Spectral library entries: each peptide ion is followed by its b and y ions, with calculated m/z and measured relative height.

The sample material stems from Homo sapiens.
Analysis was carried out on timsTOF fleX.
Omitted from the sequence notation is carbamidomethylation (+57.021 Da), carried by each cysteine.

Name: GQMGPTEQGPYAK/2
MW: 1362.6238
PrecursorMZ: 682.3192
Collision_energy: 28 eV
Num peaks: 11
374.149 56 b4+
471.202 26 b5+
478.266 55 y4+
535.287 19 y5+
572.250 38 b6+
663.346 70 y6+
792.389 47 y7+
990.489 83 y9+
1047.510 100 y10+
1178.551 99 y11+
1217.526 43 b12+

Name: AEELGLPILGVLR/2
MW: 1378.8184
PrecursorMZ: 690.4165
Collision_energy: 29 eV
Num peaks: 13
330.130 25 b3+
443.214 26 b4+
444.293 4 y4+
500.235 51 b5+
557.377 41 y5+
613.319 56 b6+
670.461 31 y6+
767.514 100 y7+
823.456 17 b8+
880.598 44 y8+
937.619 39 y9+
1050.703 26 y10+
1179.746 4 y11+

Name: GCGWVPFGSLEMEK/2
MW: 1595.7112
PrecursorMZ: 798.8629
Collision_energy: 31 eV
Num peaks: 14
275.081 30 b3+
461.160 18 b4+
536.238 25 y4+
560.229 100 b5+
649.323 26 y5+
736.355 14 y6+
793.376 20 y7+
804.350 29 b7+
861.371 13 b8+
948.403 12 b9+
1037.497 17 y9+
1061.487 3 b10+
1136.566 24 y10+
1379.666 3 y12+

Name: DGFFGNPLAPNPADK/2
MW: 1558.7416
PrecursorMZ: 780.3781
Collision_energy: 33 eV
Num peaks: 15
320.124 41 b3+
430.230 10 y4+
467.193 15 b4+
524.214 22 b5+
638.257 27 b6+
641.325 100 y6+
712.362 19 y7+
735.310 14 b7+
848.394 14 b8+
919.431 21 b9+
922.499 42 y9+
1036.542 16 y10+
1093.564 12 y11+
1130.526 22 b11+
1240.632 19 y12+

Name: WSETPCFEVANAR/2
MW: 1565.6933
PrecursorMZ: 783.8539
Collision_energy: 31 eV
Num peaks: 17
246.156 42 y2+
274.119 51 b2+
403.161 39 b3+
431.236 38 y4+
504.209 100 b4+
530.305 33 y5+
659.347 57 y6+
761.292 17 b6+
806.416 11 y7+
966.446 31 y8+
1037.403 13 b8+
1063.499 81 y9+
1136.472 57 b9+
1164.547 10 y10+
1207.509 24 b10+
1293.589 5 y11+
1380.621 28 y12+

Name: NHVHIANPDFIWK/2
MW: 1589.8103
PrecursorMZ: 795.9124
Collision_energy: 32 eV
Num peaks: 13
351.178 100 b3+
488.236 47 b4+
593.345 30 y4+
601.320 82 b5+
708.372 62 y5+
786.401 37 b7+
805.424 57 y6+
990.504 25 y8+
998.480 16 b9+
1103.588 50 y9+
1240.647 65 y10+
1258.633 34 b11+
1444.712 37 b12+